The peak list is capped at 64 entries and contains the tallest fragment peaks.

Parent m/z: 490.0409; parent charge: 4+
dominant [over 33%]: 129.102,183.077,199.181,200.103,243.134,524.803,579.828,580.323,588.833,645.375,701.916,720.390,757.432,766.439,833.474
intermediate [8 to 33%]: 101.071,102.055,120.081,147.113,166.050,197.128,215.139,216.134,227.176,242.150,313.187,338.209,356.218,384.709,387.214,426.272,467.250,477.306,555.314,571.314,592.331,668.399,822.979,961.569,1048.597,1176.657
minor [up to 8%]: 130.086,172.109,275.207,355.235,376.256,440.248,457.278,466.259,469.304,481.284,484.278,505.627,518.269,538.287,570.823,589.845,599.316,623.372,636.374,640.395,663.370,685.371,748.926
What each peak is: y1 +K 147.113 | y2 +K 275.207 | y3 +T 376.256 | y4 +T 477.306 | y5 +D 592.331 | y6 +A 663.370 | y7 +G 720.390 | y8 +L 833.474 | y9 +K 961.569 | y9^2 481.284 | y10 +S 1048.597 | y10^2 524.803 | y11 +Q 1176.657 | y11^2 588.833 | y12^2 +I 645.375 | y13^2 +L 701.916 | y14^2 +E 766.439 | y15^2 +I 822.979 | b2 +AQ 200.103 | b3 +L 313.187 | b4 +I 426.272 | b5 +E 555.314 | b6 +L 668.399 | y1-H2O 129.102 | y1-NH3 130.086 | y11-H2O^2 579.828 | y11-NH3^2 580.323 | y12-H2O^2 636.374 | y14-H2O^2 757.432 | b2-NH3 183.077 | b5-NH3 538.287 | a2 172.109 | int(LI-CO) 199.181 | int(IE-CO) 215.139 | int(SK) 216.134 | int(LI) 227.176 | int(QL) 242.150 | int(IE) 243.134 | int(LIE-H2O) 338.209 | int(QLI) 355.235 | int(LIE) 356.218 | int(IQSK) 457.278 | int(LIEL) 469.304 | int(QLIE) 484.278 | imm(Q) 101.071 | imm(E) 102.055
Matches:
1. AQLIELIQSKLGADTTKK (prob. 99%)
Modifications: none
Calculated mass: 1956.1255 Da
Precursor mass error: +4.6 ppm
Bond coverage: 16 of 17
From protein: Histone family protein DNA-binding protein (Amuc_1896, B2UNJ4)
Taxon: Akkermansia muciniphila
Neutral mass: 1956.134 Da
Order not shown by the fragments: A1-Q2

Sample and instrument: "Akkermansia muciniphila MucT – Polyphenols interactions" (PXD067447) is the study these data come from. The sample derives from Akkermansia muciniphila ATCC BAA-835. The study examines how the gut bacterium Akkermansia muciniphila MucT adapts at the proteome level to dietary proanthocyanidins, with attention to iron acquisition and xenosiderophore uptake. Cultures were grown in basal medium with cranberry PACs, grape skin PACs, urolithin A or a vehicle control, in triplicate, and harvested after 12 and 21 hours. Sample details: strain: MucT (ATCC BAA-835); material: cells; medium: basal medium; treatment: vehicle control; time: 12 h. Peptides were produced with trypsin as the protease. Which instrument and fragmentation? Orbitrap Exploris 480 and HCD.